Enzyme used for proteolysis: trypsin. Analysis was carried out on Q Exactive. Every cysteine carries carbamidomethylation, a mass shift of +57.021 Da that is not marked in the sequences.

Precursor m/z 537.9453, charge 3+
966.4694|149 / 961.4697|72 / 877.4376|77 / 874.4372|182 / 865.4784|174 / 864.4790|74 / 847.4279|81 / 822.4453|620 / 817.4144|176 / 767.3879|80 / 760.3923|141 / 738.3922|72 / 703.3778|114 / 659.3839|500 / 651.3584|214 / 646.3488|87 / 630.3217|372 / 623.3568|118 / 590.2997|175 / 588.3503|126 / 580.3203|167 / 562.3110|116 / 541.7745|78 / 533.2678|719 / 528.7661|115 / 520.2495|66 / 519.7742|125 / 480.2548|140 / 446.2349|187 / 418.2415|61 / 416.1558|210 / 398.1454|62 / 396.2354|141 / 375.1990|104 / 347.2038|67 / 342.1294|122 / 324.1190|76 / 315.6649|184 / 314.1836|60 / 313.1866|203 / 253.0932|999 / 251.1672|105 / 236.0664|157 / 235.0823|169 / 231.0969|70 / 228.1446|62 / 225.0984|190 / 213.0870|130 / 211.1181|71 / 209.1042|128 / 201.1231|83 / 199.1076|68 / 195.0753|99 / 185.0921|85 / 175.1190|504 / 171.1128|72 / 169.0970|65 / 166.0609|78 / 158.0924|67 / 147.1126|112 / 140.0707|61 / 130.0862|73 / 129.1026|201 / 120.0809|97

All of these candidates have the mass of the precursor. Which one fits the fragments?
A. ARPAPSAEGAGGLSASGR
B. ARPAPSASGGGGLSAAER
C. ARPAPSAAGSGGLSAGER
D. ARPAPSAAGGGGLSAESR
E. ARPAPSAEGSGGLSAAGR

B: ARPAPSASGGGGLSAAER. Count of matched b and y ions: 6 for A, 16 for B, 6 for C, 6 for D and 6 for E.

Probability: 99%
Assigned peaks: 158.09 (y1-17) | 175.12 (y1) | 211.12 (b2-17) | 228.14 (b2) | 375.20 (y3) | 396.24 (b4) | 446.23 (y4) | 533.27 (y5) | 562.31 (b6-18) | 580.32 (b6) | 646.35 (y6) | 651.36 (b7) | 703.38 (y7) | 738.39 (b8) | 760.39 (y8) | 817.41 (y9) | 874.44 (y10) | 961.47 (y11) | 966.47 (b12)